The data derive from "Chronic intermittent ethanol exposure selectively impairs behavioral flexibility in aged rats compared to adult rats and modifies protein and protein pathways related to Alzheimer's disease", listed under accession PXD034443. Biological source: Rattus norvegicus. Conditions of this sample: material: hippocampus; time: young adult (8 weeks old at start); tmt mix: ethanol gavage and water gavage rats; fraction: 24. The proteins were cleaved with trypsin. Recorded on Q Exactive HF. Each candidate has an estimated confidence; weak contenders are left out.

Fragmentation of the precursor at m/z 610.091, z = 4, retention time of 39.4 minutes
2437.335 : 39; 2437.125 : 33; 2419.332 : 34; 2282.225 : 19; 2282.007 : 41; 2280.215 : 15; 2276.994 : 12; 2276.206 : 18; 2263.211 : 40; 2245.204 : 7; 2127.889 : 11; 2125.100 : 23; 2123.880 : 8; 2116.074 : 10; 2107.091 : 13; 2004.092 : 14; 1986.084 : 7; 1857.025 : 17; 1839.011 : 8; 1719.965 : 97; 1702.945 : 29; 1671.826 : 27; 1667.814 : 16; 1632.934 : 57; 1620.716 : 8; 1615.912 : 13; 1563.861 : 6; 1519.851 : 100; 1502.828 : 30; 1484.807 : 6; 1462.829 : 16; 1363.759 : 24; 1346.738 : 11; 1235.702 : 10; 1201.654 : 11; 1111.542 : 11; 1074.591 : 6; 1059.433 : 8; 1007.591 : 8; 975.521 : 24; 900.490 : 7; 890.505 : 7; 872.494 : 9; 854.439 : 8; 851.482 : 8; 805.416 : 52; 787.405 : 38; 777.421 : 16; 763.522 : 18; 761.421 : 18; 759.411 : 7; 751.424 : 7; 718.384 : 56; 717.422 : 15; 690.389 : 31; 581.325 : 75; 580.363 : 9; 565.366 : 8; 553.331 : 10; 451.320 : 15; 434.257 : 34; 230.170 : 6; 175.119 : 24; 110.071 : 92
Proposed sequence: [TMTpro]-EFHSIGVQVEEDK[TMTpro]RR
Conf.: high, 99%
Theoretical neutral mass: 2436.3371 Da; Species: Rattus norvegicus; Observed mass: 2436.335 Da; Residues the ladder does not order: V9-E10, E11-D12, K13-R14
Annotated peaks: 1519.851 -> y10; 1719.965 -> y12; 110.071 -> imm. H; 581.325 -> b2; 1632.934 -> y11; 718.384 -> b3; 805.416 -> b4; 2437.335 -> p; 787.405 -> b4-H2O; 434.257 -> b1; 690.389 -> a3; 1502.828 -> y10-NH3; 1702.945 -> y12-NH3; 175.119 -> y1; 1363.759 -> y8; 975.521 -> b6; 763.522 -> y3; 1857.025 -> y13; 777.421 -> a4; 1462.829 -> y9; 2004.092 -> y14; 1615.912 -> y11-NH3; 1346.738 -> y8-NH3; 1235.702 -> y7; 553.331 -> a2; 1839.011 -> y13-H2O; 1007.591 -> y5; 851.482 -> y12-H2O++; 1986.084 -> y14-H2O; 900.490 -> b5-H2O; 751.424 -> y10-H2O++; 2245.204 -> b14-H2O; 1074.591 -> b7